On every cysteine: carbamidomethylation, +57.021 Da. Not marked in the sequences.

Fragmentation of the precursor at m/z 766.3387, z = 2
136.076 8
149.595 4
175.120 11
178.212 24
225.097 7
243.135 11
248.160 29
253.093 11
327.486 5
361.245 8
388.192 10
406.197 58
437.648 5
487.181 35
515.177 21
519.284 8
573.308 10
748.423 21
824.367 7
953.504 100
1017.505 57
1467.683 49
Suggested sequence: MMDHPTM[Oxidation]VPVSDR
Confidence: 90%
Mods: oxidation on M7
Explained intensity: 47%
Bond coverage: 3 of 12
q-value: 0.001
From protein: RNA helicase (LOC113495046, A0A7E5VM76)
Residues: 358-370
Taxon: Trichoplusia ni
Observed mass: 1530.663 Da
Fragment matches:
136.076 8 n/a
149.595 4 n/a
175.120 11 y1
178.212 24 n/a
225.097 7 n/a
243.135 11 n/a
248.160 29 n/a
253.093 11 n/a
327.486 5 n/a
361.245 8 n/a
388.192 10 n/a
406.197 58 n/a
437.648 5 n/a
487.181 35 a4
515.177 21 b4
519.284 8 n/a
573.308 10 y5
748.423 21 n/a
824.367 7 n/a
953.504 100 y9-CH4SO
1017.505 57 y9
1467.683 49 n/a

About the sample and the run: The study covers Spodoptera frugiperda and Trichoplusia ni. Conditions of this sample: strain: High Five; material: cells; extract: tryptic peptides, high pH reversed-phase prefractionated; method: MaxQuant Andromeda peak list, HCD FTMS. The protein sample was treated with trypsin for digestion. Multiply charged fragments may be listed at their singly charged m/z, since the data were charge-deconvoluted.